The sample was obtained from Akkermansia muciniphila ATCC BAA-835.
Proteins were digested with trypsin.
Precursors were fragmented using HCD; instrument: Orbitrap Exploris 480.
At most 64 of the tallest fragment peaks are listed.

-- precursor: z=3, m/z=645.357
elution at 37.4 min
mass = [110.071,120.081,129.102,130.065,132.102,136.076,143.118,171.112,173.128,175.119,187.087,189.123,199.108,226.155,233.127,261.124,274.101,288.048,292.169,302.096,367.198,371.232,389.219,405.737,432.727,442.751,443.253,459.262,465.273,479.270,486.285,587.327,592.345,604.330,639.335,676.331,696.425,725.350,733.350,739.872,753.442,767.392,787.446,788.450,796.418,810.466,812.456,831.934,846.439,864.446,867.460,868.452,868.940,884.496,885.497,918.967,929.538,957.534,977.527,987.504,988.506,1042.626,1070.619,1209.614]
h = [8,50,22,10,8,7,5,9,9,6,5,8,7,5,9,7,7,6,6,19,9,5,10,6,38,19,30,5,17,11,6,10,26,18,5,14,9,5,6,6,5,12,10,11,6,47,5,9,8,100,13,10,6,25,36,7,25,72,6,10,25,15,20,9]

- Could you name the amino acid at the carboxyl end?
  L/I, leucine or isoleucine.

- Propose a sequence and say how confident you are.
  * MVRVPIGGFLPYKGTEGL	0.99

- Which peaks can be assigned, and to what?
  y8 at 864.446; b9 at 957.534; immonium F at 120.081; b8 at 810.466; y8++ at 432.727; a9 at 929.538; b10 at 1070.619; y6 at 604.330; a10 at 1042.626; int(PYKGTE) at 676.331; y7 at 767.392; b9++ at 479.270; int(PYK) at 389.219; int(PY-CO) at 233.127; b6 at 696.425; y2-H2O at 171.112; y2 at 189.123; y8-H2O at 846.439; y1 at 132.102; int(PY) at 261.124; immonium Y at 136.076; b4 at 486.285; b5++ at 292.169; b8++ at 405.737; y9 at 977.527; b7 at 753.442

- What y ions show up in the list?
  y1, y2, y6, y7, y8 and y9.

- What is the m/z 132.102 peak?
  m/z 132.102: y1, the last residue (L), charge 1+.

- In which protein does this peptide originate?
  Peptidase M23 (Amuc_0391, B2UNB8), residues 208 to 225.

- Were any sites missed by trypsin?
  It contains 2, located after R3 and K13.